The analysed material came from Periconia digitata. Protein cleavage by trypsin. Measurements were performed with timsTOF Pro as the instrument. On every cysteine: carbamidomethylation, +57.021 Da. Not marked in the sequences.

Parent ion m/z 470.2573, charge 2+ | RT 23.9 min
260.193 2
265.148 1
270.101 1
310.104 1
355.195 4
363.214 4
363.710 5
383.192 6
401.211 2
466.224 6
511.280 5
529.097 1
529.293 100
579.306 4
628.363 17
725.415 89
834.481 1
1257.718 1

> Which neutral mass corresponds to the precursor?
Result 938.500 Da; calc: (m/z − 1.00728) × 2.

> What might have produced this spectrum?
DVPVPGDLK
Match probability: 99%

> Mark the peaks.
[(260.193, "y2"), (265.148, "y5²⁺"), (363.214, "y7²⁺"), (383.192, "int. PGDL"), (466.224, "int. PVPGD"), (511.280, "y5-H2O"), (529.293, "y5"), (579.306, "int. PVPGDL"), (628.363, "y6"), (725.415, "y7")]

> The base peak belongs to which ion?
The signal at m/z 529.293 corresponds to y5, namely the last 5 residues (PGDLK), charge 1+.

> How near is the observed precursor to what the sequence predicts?
The mass error is -7.7 ppm, as the calculated m/z is 470.2609.

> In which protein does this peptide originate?
Probable quinone oxidoreductase (PDIGIT_LOCUS1928, A0A9W4U4Y0), residues 93 to 101.